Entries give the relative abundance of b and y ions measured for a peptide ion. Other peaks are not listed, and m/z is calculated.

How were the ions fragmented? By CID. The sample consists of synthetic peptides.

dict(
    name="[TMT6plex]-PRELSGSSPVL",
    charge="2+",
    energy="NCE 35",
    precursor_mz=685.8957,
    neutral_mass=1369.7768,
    data=[(620.3484,100,"b10(2+)"),(570.8141,23,"b9(2+)"),(1043.5682,20,"b8"),(522.2878,10,"b8(2+)"),(1044.5684,10,"y10"),(522.7878,9,"y10(2+)"),(328.2231,8,"y3"),(956.5363,7,"b7"),(612.3667,6,"b3"),(478.7718,4,"b7(2+)"),(415.2551,2,"y4"),(483.3241,2,"b2"),(646.3406,2,"y7"),(725.4507,2,"b4"),(812.4828,2,"b5"),(869.5042,2,"b6"),(1239.6895,2,"b10"),(231.1703,1,"y2"),(435.2558,1,"b6(2+)"),(759.4247,1,"y8")]
)

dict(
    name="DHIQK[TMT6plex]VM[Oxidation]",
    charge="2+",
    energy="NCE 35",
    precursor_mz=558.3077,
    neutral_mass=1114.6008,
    data=[(475.7847,100,"b6(2+)"),(253.0931,42,"b2"),(500.7942,37,"y6(2+)"),(750.4381,33,"y4"),(366.1772,30,"b3"),(426.2505,30,"b5(2+)"),(863.5222,30,"y5"),(622.3796,26,"y3"),(494.2358,17,"b4"),(432.2647,15,"y5(2+)"),(851.4937,6,"b5"),(265.1216,5,"y2"),(950.5621,3,"b6")]
)

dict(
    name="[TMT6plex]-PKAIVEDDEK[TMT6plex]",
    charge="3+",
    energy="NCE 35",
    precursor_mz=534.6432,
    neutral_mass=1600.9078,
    data=[(526.3550,100,"b3"),(491.7922,86,"b7(2+)"),(434.2787,69,"b6(2+)"),(376.2757,66,"y1"),(505.3183,61,"y2"),(549.3057,57,"b8(2+)"),(613.8270,53,"b9(2+)"),(735.3722,49,"y4"),(482.2452,46,"y6(2+)"),(320.2232,42,"b4(2+)"),(864.4148,42,"y5"),(620.3453,41,"y3"),(369.7574,37,"b5(2+)"),(639.4391,23,"b4"),(963.4832,22,"y6"),(263.6812,18,"b3(2+)"),(455.3179,16,"b2"),(432.7110,14,"y5(2+)"),(738.5075,14,"b5"),(638.3533,5,"y9(2+)"),(867.5501,5,"b6"),(228.1626,4,"b2(2+)"),(574.3058,4,"y8(2+)"),(253.1628,2,"y2(2+)"),(368.1898,2,"y4(2+)"),(310.6763,1,"y3(2+)")]
)

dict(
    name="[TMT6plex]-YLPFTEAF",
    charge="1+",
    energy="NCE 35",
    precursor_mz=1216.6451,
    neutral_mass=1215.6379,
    data=[(506.3176,100,"b2"),(980.5291,52,"b6"),(393.2336,37,"b1"),(1051.5662,33,"b7"),(711.3348,21,"y6"),(750.4388,19,"b4"),(824.4189,19,"y7"),(851.4865,17,"b5"),(366.1660,4,"y3"),(603.3704,4,"b3"),(614.2820,2,"y5")]
)

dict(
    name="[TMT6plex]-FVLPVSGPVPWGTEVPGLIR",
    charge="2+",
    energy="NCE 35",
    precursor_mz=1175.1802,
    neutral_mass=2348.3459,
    data=[(1760.9694,100,"y17"),(589.3911,60,"b3"),(1224.6736,42,"y11"),(476.3070,37,"b2"),(1564.8481,29,"y15"),(1125.6869,27,"b9"),(1477.8162,25,"y14"),(785.5123,18,"b5"),(555.3613,17,"y5"),(377.2386,15,"b1"),(872.5443,15,"b6"),(1420.7947,15,"y13"),(1874.0535,15,"y18"),(1794.9991,14,"b15"),(654.4297,11,"y6"),(929.5658,9,"b7"),(941.5414,9,"y9"),(1695.9308,7,"b14"),(1973.1218,6,"y19"),(880.9883,5,"y17(2+)"),(1408.8190,5,"b11"),(686.4438,4,"b4"),(937.5303,4,"y18(2+)"),(1663.9166,4,"y16"),(783.4723,3,"y7"),(884.5200,3,"y8"),(1127.6207,3,"y10"),(1566.8882,3,"b13"),(1026.6185,1,"b8"),(1465.8405,1,"b12")]
)

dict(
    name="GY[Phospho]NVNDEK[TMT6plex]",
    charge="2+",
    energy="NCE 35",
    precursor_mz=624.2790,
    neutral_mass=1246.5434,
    data=[(734.3882,100,"y4"),(376.2757,65,"y1"),(514.1697,62,"b4"),(505.3183,57,"y2"),(415.1013,33,"b3"),(743.2396,15,"b6"),(833.4566,14,"y5"),(872.2822,11,"b7"),(301.0584,10,"b2"),(595.7682,8,"y7(2+)"),(947.4995,8,"y6"),(474.2534,7,"y6(2+)"),(367.6977,2,"y4(2+)"),(417.2319,2,"y5(2+)"),(620.3453,2,"y3")]
)

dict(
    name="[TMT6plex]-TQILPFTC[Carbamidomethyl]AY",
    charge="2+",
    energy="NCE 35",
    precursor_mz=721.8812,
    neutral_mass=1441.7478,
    data=[(685.4446,100,"b4"),(758.3178,88,"y6"),(929.5658,13,"b6"),(572.3605,12,"b3"),(871.4019,11,"y7"),(1030.6134,10,"b7"),(514.1966,7,"y4"),(413.1489,5,"y3"),(1190.6440,4,"b8"),(253.1183,2,"y2"),(459.2765,1,"b2"),(661.2650,1,"y5"),(984.4859,1,"y8")]
)

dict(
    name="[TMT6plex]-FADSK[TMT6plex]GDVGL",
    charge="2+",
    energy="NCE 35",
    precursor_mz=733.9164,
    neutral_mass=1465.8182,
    data=[(590.3242,100,"b7(2+)"),(563.3027,30,"b3"),(904.5301,25,"y7"),(639.8583,14,"b8(2+)"),(668.3691,10,"b9(2+)"),(377.2386,4,"b1"),(1090.5941,4,"y9"),(504.2999,3,"b5(2+)"),(1019.5571,3,"y8"),(448.2757,2,"b2"),(532.8107,2,"b6(2+)")]
)

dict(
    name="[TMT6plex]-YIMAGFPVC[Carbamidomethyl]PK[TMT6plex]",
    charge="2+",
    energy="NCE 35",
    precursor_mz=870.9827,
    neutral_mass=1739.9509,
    data=[(829.4803,100,"y5"),(506.3176,70,"b2"),(912.4851,69,"b6"),(473.3285,54,"y2"),(633.3591,46,"y3"),(765.4167,41,"b5"),(637.3581,36,"b3"),(1033.5702,36,"y7"),(708.3952,35,"b4"),(393.2336,25,"b1"),(1235.6478,25,"y9"),(1104.6073,24,"y8"),(376.2757,23,"y1"),(976.5488,15,"y6"),(1108.6062,15,"b8"),(1268.6370,14,"b9"),(1348.7318,14,"y10"),(1365.6897,10,"b10"),(732.4276,4,"y4"),(1009.5378,3,"b7"),(674.8696,2,"y10(2+)"),(415.2438,1,"y5(2+)")]
)